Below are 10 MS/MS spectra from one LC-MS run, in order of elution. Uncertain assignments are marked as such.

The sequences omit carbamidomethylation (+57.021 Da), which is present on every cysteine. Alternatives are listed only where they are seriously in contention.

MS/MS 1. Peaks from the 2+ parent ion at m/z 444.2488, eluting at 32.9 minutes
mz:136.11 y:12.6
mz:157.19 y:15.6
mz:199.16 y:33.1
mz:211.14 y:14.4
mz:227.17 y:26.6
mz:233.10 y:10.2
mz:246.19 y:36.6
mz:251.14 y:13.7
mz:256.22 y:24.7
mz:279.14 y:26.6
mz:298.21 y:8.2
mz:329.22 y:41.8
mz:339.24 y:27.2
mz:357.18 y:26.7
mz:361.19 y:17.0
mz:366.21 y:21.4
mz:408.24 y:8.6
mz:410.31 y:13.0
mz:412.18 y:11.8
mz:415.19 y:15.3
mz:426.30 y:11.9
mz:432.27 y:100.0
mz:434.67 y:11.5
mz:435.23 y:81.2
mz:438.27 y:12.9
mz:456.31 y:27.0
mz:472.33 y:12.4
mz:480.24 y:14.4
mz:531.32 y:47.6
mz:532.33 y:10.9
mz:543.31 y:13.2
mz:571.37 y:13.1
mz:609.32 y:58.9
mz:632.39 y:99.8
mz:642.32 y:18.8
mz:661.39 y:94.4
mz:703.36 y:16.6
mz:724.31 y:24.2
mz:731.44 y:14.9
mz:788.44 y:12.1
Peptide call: VGVTVADAR 99%
Modifications: none
Theoretical neutral mass: 886.4872 Da
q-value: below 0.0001
Protein's organism: Prymnesium parvum
Peak identities:
432.27	y4+
632.39	y6+
435.23	parent-H2O++
531.32	y5+
246.19	y2+
339.24	b4-H2O+
456.31	b5+
357.18	b4+
256.22	b3+
366.21	y7++
642.32	b7+
361.19	y3+
157.19	b2+ or y1-H2O+
415.19	y4-NH3+
731.44	y7+
438.27	b5-H2O+
788.44	y8+
532.33	y5+ iso1

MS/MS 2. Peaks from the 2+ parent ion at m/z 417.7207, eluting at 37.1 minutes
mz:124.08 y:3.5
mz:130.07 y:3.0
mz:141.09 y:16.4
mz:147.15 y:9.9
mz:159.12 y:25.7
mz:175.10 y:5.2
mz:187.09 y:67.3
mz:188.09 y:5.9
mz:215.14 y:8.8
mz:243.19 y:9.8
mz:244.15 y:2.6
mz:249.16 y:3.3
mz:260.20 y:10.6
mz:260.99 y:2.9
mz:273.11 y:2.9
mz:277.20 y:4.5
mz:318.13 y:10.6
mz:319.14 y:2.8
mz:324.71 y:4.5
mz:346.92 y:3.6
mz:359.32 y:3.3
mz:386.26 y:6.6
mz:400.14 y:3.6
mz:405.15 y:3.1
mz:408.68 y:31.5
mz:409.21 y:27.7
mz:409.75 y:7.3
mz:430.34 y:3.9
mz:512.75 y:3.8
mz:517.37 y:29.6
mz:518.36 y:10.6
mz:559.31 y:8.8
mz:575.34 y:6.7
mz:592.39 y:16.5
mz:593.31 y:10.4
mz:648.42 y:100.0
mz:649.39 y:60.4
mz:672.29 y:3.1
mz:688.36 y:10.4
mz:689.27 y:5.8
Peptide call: GEMSAVIK 99%
Modifications: none
Theoretical neutral mass: 833.4317 Da
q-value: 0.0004
Protein's organism: Prymnesium parvum
Peak identities:
648.42	y6+
187.09	b2+
408.68	parent-H2O++
517.37	y5+
159.12	a2+
318.13	b3+
260.20	y2+
518.36	y5+ iso1
688.36	b7+
147.15	y1+
243.19	y2-NH3+
575.34	b6+
689.27	b7+ iso1
324.71	y6++
430.34	y4+
359.32	y3+
405.15	b4+
130.07	y1-NH3+

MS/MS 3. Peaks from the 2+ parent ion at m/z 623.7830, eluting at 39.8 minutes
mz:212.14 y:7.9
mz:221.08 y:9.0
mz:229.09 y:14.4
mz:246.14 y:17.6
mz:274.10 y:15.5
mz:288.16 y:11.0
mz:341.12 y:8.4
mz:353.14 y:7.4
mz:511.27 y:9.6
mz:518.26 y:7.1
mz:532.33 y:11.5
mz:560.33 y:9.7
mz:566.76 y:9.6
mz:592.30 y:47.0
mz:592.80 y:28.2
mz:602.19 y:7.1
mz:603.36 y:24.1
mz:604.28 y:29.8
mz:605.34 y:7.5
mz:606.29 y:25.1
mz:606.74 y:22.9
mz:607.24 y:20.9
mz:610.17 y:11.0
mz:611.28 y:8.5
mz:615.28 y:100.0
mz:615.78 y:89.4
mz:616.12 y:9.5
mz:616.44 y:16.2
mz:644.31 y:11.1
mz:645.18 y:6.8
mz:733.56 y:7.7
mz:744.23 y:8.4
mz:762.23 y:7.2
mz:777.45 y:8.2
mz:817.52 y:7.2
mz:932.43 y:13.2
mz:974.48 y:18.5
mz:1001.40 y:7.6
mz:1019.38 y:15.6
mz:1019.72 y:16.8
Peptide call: NNSDNVADEIR 99%
Modifications: none
Theoretical neutral mass: 1245.5586 Da
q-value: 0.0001
Protein's organism: Prymnesium parvum
Peak identities:
615.28	parent-H2O++
603.36	y5+
229.09	b2+
532.33	y4+
644.31	b6+
288.16	a3+ or y2+
566.76	y10++
212.14	b2-NH3+
1001.40	y9-NH3+

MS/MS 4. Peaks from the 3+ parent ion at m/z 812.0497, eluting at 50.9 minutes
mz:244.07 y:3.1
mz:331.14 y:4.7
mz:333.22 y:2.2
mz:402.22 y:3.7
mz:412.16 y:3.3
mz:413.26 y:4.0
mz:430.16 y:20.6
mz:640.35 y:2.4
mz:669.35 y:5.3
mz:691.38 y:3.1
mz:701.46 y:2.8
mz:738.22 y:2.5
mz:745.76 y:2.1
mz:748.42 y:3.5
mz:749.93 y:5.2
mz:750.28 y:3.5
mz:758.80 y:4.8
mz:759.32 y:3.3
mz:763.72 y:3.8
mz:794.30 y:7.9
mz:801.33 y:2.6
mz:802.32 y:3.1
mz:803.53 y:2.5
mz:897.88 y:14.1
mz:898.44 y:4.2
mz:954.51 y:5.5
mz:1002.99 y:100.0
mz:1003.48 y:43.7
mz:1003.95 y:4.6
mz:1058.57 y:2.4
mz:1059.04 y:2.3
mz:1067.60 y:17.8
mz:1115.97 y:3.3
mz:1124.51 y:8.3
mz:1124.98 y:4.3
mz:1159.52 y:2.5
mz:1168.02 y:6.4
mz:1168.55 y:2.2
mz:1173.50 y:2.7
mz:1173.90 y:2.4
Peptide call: VSNEPIYDDSGTGQNDQPITKR 90%
Modifications: none
Theoretical neutral mass: 2433.1408 Da
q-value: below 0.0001
Protein's organism: Prymnesium parvum
Peak identities:
1002.99	y18++
430.16	b4+
1067.60	y19++
897.88	y16++
1124.51	y20++
1168.02	y21++
758.80	y14++
413.26	b4-NH3+
412.16	b4-H2O+
701.46	y13++
640.35	b6+

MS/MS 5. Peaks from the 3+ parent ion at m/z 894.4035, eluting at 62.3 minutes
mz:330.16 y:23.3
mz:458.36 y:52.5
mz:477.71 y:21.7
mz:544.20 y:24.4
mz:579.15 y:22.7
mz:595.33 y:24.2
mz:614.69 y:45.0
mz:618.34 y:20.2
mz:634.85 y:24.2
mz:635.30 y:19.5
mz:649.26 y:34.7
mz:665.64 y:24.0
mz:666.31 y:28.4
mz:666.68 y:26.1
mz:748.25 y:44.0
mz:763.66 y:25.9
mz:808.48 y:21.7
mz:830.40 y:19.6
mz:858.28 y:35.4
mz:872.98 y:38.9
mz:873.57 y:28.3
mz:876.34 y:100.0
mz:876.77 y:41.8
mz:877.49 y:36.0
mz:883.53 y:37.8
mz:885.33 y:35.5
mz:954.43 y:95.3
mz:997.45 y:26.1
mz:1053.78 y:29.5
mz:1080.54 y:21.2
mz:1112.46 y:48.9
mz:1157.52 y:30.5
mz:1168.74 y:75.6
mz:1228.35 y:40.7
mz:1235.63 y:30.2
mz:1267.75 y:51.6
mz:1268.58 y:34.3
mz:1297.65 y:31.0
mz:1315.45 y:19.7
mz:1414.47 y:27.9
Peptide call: [-17.0265]-QGSSETDHM[+15.9949]ANASVVDVANSSHPTLK 90%
Modifications: cyclisation to pyroglutamate on the N-terminus and oxidation on M9
Theoretical neutral mass: 2680.2035 Da
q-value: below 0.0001
Protein's organism: Prymnesium parvum
Peak identities:
954.43	y9+
1168.74	y11+
458.36	y4+
1267.75	y12+
1112.46	b22++
614.69	b12++
1228.35	b12+
883.53	y8+
649.26	b13-H2O++
1268.58	y12+ iso1
1157.52	b11+
1053.78	y10+
1414.47	b14+
997.45	y19++
595.33	y5+
665.64	y19+++
579.15	b11++
477.71	y9++ or b9-H2O++
808.48	b8-NH3+ or b24+++
1315.45	b13+

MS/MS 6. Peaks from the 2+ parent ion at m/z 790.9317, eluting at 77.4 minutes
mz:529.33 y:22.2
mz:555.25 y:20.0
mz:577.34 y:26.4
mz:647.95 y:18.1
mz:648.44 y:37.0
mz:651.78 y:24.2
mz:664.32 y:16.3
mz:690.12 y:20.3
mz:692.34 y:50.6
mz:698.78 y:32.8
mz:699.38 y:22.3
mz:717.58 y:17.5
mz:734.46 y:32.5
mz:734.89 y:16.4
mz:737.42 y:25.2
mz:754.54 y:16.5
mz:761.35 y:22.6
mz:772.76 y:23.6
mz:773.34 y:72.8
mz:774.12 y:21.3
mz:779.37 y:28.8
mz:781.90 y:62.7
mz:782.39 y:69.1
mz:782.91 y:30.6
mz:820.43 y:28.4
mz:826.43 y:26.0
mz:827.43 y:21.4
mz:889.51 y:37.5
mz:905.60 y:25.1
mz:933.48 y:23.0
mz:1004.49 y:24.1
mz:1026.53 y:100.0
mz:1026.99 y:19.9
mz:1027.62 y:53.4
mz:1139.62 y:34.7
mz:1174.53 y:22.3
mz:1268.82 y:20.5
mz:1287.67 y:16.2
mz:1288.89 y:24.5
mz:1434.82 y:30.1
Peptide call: LAQELHQLATSIEK 99%
Modifications: none
Theoretical neutral mass: 1579.8570 Da
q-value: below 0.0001
Protein's organism: Prymnesium parvum
Peak identities:
1026.53	y9+
782.39	parent-H2O++
692.34	b6+
889.51	y8+
648.44	y6+
1139.62	y10+
698.78	y12++
734.46	y13++
1434.82	b13+
820.43	b7+
577.34	y5+
1004.49	b9+
933.48	b8+
761.35	y7+
1174.53	b11-H2O+
555.25	b5+
664.32	a6+
1287.67	b12-H2O+

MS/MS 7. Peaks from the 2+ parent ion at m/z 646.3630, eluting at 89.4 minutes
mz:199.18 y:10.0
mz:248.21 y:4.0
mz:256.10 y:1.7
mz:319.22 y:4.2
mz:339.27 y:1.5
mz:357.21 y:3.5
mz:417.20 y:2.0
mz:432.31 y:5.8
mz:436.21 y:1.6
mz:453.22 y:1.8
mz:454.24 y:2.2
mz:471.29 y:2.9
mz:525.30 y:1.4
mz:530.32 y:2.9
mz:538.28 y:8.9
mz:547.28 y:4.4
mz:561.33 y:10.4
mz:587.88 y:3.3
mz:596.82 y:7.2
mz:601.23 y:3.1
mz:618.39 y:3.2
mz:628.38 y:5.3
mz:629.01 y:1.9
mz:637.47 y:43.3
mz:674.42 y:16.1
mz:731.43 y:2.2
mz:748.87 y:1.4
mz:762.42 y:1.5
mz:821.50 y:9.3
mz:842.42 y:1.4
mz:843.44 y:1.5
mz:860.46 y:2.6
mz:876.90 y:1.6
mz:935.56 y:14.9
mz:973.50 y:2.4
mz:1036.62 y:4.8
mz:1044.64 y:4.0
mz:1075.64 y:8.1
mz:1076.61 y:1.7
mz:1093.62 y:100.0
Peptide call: ESRYLLIVNGK 20%; alternatively MIQYLLLQNR 15%; alternatively other 65%
Peak identities (first sequence):
637.47	parent-H2O++
199.18	b2-H2O+
538.28	y9++
1075.64	y9+
530.32	y5+
417.20	y4+
1076.61	y9+ iso1
762.42	b6+

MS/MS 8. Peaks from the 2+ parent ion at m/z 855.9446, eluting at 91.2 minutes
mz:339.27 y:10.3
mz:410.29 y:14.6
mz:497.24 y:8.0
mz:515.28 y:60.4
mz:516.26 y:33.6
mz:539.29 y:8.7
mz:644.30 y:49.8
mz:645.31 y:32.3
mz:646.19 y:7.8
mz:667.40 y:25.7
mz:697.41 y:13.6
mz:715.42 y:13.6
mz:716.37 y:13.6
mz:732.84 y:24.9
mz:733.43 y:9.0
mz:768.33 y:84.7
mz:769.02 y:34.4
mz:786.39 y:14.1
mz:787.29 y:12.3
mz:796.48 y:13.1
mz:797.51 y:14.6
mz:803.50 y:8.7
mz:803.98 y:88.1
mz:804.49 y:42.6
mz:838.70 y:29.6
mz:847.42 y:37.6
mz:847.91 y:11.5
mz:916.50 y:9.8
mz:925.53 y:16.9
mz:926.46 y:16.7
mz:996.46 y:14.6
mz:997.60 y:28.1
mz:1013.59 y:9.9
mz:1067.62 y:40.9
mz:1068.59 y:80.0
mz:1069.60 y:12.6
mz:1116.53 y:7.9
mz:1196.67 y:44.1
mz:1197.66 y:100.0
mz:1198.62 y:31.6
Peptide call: VLAQLAAEEAAEPVAAAS 90%
Modifications: none
Theoretical neutral mass: 1709.8836 Da
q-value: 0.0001
Protein's organism: Prymnesium parvum
Peak identities:
515.28	y6+
644.30	y7+
1196.67	b12+
1067.62	b11+
847.42	parent-H2O++
667.40	b7+
925.53	b9+
996.46	b10+
786.39	y9+
715.42	y8+
697.41	y8-H2O+
796.48	b8+
847.91	parent-NH3++
497.24	y6-H2O+

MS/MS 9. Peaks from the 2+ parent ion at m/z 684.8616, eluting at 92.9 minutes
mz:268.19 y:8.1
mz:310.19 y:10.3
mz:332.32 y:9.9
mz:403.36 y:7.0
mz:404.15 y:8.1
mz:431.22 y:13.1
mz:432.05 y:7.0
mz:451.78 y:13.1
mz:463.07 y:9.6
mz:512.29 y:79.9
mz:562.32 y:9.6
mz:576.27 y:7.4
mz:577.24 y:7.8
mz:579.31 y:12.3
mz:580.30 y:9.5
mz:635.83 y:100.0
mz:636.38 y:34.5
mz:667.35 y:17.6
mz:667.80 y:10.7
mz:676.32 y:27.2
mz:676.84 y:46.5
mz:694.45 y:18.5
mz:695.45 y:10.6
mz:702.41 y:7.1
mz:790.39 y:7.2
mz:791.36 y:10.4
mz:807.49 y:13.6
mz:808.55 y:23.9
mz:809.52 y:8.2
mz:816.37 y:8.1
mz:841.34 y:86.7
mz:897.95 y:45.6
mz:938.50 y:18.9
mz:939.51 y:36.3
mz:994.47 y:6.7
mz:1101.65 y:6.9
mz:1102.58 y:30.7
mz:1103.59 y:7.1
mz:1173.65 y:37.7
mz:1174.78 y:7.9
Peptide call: VPAYMIDGLVYK 90%
Modifications: none
Theoretical neutral mass: 1367.7159 Da
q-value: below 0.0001
Protein's organism: Prymnesium parvum
Peak identities:
676.84	parent-NH3++
938.50	y8+
694.45	y6+
807.49	y7+
431.22	b4+
579.31	y5+
695.45	y6+ iso1
310.19	y2+
562.32	b5+
268.19	b3+
404.15	y7++
790.39	b7+
403.36	a4+
1101.65	y9+

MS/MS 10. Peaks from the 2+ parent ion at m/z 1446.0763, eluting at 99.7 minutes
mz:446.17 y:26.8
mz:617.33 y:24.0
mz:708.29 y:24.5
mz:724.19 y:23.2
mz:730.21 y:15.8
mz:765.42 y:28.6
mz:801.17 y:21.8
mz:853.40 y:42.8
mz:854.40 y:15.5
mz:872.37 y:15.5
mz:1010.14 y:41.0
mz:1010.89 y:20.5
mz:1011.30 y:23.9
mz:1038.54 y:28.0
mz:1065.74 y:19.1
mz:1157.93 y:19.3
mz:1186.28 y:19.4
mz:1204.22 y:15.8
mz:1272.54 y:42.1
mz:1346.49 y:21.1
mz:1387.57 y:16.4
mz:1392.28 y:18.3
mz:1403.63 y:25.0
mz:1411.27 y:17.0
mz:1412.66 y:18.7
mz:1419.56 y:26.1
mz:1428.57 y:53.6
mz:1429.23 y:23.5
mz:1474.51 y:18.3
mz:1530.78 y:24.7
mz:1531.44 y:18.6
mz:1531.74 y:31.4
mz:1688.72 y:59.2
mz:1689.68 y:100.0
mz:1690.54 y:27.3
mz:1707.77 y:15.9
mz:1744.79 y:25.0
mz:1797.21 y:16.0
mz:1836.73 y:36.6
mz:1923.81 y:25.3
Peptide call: QFSSDCFPSFGTGSNCCVEYDEGLK 90%
Modifications: only the fixed ones
Theoretical neutral mass: 2890.1520 Da
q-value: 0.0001
Protein's organism: Prymnesium parvum
Peak identities:
1688.72	y15+
853.40	y7+
1272.54	y10+
1010.14	y18++
1038.54	b9-H2O+
446.17	y4+
1530.78	y13+
708.29	b6-NH3+
724.19	y6+
1186.28	b10-NH3+
872.37	b7+

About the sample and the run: The sample derives from Prymnesium parvum. Digest: trypsin. Recorded with CID fragmentation (instrument: Orbitrap Fusion). Fragment m/z values are accurate only to about 0.5.